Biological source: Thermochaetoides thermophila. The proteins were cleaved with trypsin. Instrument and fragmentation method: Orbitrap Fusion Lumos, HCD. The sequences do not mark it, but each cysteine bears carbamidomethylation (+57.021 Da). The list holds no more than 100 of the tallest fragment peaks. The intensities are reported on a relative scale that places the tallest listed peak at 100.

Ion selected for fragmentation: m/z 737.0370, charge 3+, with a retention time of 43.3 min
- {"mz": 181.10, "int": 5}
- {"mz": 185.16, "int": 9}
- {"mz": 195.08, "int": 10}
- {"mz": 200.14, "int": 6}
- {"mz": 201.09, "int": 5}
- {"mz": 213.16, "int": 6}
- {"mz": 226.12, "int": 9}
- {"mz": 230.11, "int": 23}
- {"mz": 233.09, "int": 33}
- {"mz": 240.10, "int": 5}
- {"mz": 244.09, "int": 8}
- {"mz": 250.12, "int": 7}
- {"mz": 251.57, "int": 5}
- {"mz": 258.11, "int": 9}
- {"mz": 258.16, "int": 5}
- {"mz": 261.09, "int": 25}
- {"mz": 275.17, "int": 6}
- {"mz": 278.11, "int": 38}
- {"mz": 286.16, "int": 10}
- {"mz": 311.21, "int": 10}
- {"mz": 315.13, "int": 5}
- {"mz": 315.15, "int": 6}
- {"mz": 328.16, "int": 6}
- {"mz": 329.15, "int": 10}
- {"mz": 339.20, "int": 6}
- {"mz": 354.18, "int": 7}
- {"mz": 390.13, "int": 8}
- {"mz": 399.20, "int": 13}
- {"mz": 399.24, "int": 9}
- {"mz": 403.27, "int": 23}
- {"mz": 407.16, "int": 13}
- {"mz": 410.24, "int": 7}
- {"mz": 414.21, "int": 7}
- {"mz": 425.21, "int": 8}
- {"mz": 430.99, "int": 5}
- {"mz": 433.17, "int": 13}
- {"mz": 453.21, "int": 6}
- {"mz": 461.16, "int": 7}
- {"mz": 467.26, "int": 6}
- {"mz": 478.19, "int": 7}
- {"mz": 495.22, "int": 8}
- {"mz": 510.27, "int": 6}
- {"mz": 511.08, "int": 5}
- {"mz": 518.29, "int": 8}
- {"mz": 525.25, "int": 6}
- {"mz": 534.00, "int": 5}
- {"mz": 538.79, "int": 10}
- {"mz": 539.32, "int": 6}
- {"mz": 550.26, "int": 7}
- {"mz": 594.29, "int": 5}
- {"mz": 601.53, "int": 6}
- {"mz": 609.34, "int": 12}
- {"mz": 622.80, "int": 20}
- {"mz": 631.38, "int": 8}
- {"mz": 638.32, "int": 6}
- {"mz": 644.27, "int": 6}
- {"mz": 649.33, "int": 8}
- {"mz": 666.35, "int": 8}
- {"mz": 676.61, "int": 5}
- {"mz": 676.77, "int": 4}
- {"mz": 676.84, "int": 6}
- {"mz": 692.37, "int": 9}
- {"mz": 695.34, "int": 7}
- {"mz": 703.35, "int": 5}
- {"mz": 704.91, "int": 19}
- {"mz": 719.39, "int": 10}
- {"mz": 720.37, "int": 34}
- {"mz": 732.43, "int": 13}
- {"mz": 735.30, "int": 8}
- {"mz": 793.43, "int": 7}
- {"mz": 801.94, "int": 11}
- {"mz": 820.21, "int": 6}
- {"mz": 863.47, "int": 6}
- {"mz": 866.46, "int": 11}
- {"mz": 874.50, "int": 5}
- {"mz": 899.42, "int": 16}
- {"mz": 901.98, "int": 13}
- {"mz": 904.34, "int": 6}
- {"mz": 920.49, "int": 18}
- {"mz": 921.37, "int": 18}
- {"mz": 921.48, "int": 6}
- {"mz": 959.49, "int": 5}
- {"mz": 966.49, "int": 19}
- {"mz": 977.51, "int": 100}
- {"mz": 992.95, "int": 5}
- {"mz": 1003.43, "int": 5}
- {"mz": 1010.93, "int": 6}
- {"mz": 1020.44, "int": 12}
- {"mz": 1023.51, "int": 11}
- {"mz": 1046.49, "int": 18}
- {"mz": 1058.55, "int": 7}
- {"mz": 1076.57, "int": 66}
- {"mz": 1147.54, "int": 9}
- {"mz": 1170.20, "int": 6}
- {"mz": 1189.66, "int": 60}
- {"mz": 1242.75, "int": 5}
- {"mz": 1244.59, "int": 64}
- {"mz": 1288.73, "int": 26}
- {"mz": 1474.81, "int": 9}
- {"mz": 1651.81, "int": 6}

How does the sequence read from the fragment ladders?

The precursor's neutral mass is 2208.089 Da, given m/z 737.0370 and charge 3+.

y series, read from the C-terminus, beginning at water plus a proton (19.018):
y ion 275.17: +256.15 = a mass that would fit K + Q
y ion 403.27: +128.10 = K
y ion 518.29: +115.02 = D
y ion 631.38: +113.09 = L/I
y ion 732.43: +101.05 = T
y ion 863.47: +131.04 = M
y ion 920.49: +57.02 = G
y ion 977.51: +57.02 = G
y ion 1076.57: +99.06 = V
y ion 1189.66: +113.09 = L/I
y ion 1288.73: +99.07 = V
y ion 1474.81: +186.08 = W
Mass difference, last y ion to MH+: 734.29 = an unassigned stretch

b series, N-terminal end first, starting from the mass of a proton (1.007):
b2 278.11: +277.10 = a mass that would fit N + Y
b3 407.16: +129.05 = E
b4 478.19: +71.03 = A
b6 735.30: +257.11 = a mass that would fit A + W, or E + Q
b7 921.37: +186.07 = W
b8 1020.44: +99.07 = V

Reading, N- to C-terminus: [277.10]EA[257.11]WVLVGGMTLDK[256.15] (unresolved stretches are given as masses). Read L as L or I.

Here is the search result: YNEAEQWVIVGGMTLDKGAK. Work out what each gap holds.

YN weighs 277.106, for the gap of 277.10.
EQ weighs 257.101, for the gap of 257.11.
GAK weighs 256.154, for the gap of 256.15.
The peptide's calculated mass is 2208.089 Da.

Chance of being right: 99%
Marked peaks: {"275.17": "y3", "403.27": "y4", "518.29": "y5", "631.38": "y6", "732.43": "y7", "863.47": "y8", "920.49": "y9", "977.51": "y10", "1076.57": "y11", "538.79": "y11 2+", "1189.66": "y12", "1288.73": "y13", "1474.81": "y14", "801.94": "y15 2+", "866.46": "y16 2+", "901.98": "y17 2+", "966.49": "y18 2+", "1023.51": "y19 2+", "278.11": "b2", "407.16": "b3", "478.19": "b4", "735.30": "b6", "921.37": "b7", "1020.44": "b8", "200.14": "y2-H2O", "793.43": "y15-NH3 2+", "261.09": "b2-NH3", "390.13": "b3-NH3", "461.16": "b4-NH3", "904.34": "b7-NH3", "250.12": "a2", "185.16": "internal-VI-CO", "201.09": "internal-EA", "213.16": "internal-VI", "230.11": "internal-EQ-CO", "240.10": "internal-EQ-H2O", "244.09": "internal-NE", "258.11": "internal-EQ", "258.16": "internal-WV-CO", "286.16": "internal-WV", "315.13": "internal-NEA", "315.15": "internal-QW", "329.15": "internal-AEQ", "399.24": "internal-WVI", "414.21": "internal-QWV"}